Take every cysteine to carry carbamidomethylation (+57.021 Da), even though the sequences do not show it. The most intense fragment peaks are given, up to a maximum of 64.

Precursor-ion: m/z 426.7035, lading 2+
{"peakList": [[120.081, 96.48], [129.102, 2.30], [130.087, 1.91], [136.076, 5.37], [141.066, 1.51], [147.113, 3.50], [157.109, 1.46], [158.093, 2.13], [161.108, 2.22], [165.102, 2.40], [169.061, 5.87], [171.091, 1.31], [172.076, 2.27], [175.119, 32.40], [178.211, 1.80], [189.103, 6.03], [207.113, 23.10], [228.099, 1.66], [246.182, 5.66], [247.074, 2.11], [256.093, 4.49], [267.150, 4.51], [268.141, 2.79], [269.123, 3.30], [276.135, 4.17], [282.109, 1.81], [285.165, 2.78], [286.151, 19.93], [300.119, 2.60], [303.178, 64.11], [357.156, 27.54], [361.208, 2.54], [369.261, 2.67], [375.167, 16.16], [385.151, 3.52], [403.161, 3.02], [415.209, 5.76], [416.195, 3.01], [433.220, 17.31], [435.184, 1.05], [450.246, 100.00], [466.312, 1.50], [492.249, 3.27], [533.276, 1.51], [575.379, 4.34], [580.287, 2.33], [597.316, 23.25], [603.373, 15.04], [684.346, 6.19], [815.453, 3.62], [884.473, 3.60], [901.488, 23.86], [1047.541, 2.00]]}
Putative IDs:
1) [Gln->pyro-Glu]-QGSFFQR (prob. 99%)
Modified residues: cyclisation to pyroglutamate on the N-terminus
Formula: C39H53N11O11
Monoisotopic mass: 851.3926 Da
Mass error: -0.2 ppm
Matched intensity: 70%
Assignments: y1 (175.12), y2 (303.18), y3 (450.25), y4 (597.32), y5 (684.35), b2 (169.06), b3 (256.09), b4 (403.16), y1-H2O (157.11), y1-NH3 (158.09), y2-H2O (285.17), y2-NH3 (286.15), y3-NH3 (433.22), y4-NH3 (580.29), b4-H2O (385.15), a2 (141.07), a3 (228.10), a4 (375.17), int FQ (276.14), Imm-F (120.08)

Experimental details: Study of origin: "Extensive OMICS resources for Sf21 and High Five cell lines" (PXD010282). Organisms in this study: Spodoptera frugiperda and Trichoplusia ni. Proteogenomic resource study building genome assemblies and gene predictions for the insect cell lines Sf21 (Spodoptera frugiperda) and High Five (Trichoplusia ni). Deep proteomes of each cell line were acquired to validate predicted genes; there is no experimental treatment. Recorded for this sample: strain: High Five; material: cells; extract: tryptic peptides, high pH reversed-phase prefractionated; method: MaxQuant Andromeda peak list, HCD FTMS. Peptides were generated by digestion with trypsin. Multiply charged fragments may be listed at their singly charged m/z, since the data were charge-deconvoluted.